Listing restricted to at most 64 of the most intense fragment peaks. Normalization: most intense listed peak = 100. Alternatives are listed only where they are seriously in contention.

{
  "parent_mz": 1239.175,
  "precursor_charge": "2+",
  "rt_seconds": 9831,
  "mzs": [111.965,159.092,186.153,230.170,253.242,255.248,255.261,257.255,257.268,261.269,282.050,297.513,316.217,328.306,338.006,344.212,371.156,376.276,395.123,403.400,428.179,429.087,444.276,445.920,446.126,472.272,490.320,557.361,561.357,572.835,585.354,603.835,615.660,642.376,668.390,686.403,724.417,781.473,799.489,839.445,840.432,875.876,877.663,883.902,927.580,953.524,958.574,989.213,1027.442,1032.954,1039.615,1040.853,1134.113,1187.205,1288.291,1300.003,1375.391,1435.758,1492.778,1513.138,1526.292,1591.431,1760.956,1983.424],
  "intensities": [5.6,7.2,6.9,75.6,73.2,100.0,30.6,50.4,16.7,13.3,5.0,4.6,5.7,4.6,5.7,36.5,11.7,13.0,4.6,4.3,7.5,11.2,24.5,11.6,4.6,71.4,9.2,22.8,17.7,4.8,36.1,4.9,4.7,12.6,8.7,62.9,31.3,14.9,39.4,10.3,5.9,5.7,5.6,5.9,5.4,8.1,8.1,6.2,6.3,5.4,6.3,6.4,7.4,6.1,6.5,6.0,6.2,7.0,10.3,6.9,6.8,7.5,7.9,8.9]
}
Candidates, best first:
- (tmt)-NQITLWGPSGEILDYANK(tmt) (0.99)
Modifications: a TMT 6/10/11-plex tag on the N-terminus and a TMT 6/10/11-plex tag on K18; Monoisotopic mass: 2476.3368 Da; Intensity explained: 49%; Organism: Cyprinodon variegatus; Stretches of unproven order: P8-L13
Assigned peaks: 230.170 is whole tag | 472.272 is b2 | 686.403 is b4 | 799.489 is b5 | 344.212 is b1 | 585.354 is b3 | 724.417 is y4 | 444.276 is a2 | 557.361 is a3 | 561.357 is y3 | 781.473 is b5-H2O | 376.276 is y1 | 371.156 is internal PSGE | 839.445 is y5 | 1492.778 is y12 | 490.320 is y2 | 668.390 is b4-H2O | 159.092 is immonium W | 1435.758 is y11 | 316.217 is a1

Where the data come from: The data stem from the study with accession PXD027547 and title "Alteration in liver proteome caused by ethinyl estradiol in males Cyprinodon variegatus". This one is from Cyprinodon variegatus. Conditions of this sample: run type: fraction series; material: liver; sex: male; TMT mix: 5 ethinyl estradiol 100 ng/L pools and 5 solvent control (DMSO) pools; time: 7 days exposure. Proteolytic enzyme: trypsin. Tandem mass spectra were obtained on LTQ Orbitrap Elite.